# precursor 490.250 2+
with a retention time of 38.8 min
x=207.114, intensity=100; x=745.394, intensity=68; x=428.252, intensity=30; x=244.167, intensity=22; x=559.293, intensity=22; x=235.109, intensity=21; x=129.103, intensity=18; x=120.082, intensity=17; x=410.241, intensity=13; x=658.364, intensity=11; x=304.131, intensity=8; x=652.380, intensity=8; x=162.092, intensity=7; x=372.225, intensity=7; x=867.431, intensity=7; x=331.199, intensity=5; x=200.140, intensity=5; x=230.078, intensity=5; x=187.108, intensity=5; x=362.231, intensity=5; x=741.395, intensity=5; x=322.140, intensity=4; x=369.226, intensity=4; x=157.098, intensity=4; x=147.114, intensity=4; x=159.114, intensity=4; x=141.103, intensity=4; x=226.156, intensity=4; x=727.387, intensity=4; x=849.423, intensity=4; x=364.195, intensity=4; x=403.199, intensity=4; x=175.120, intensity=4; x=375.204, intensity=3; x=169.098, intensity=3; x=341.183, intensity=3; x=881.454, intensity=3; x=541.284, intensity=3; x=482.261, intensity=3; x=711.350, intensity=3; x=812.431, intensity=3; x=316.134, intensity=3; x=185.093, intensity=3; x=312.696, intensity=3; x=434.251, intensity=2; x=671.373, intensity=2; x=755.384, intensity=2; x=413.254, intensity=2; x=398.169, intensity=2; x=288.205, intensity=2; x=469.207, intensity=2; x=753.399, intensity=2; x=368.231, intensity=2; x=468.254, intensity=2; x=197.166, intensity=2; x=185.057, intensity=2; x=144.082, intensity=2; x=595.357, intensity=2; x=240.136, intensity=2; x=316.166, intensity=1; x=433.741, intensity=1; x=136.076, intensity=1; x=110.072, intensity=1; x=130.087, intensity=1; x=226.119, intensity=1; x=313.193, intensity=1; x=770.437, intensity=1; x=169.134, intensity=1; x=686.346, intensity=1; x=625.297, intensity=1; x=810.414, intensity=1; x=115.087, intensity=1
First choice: SFSVMPSPK 0.99
Modifications: none
Formula: C44H70N10O13S
Calculated monoisotopic mass: 978.4845 Da
Backbone bonds with an ion: 7 of 8
Protein: Tubulin beta-1 chain (TUBB1, Q9H4B7)
Position in protein: 166-174
Organism: Homo sapiens
Precursor neutral mass: 978.485 Da
Stretches of unproven order: S1-F2
Ions assigned: 207.114: a2, 745.394: y7, 428.252: y4, 244.167: y2, 559.293: y5, 235.109: b2, 129.103: y1-H2O, 120.082: Imm-F, 410.241: y4-H2O, 658.364: y6, 304.131: b3-H2O, 331.199: y3, 187.108: internal SV, 322.140: b3, 157.098: internal PS-CO, 147.114: y1, 159.114: internal SV-CO, 226.156: y2-H2O, 727.387: y7-H2O, 364.195: y7-H2O(2+), 403.199: b4-H2O, 169.098: internal SV-H2O, 541.284: y5-H2O, 316.134: internal MPS, 185.093: internal PS, 130.087: y1-NH3

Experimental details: Sample species: Homo sapiens. Tandem mass spectra were obtained by HCD.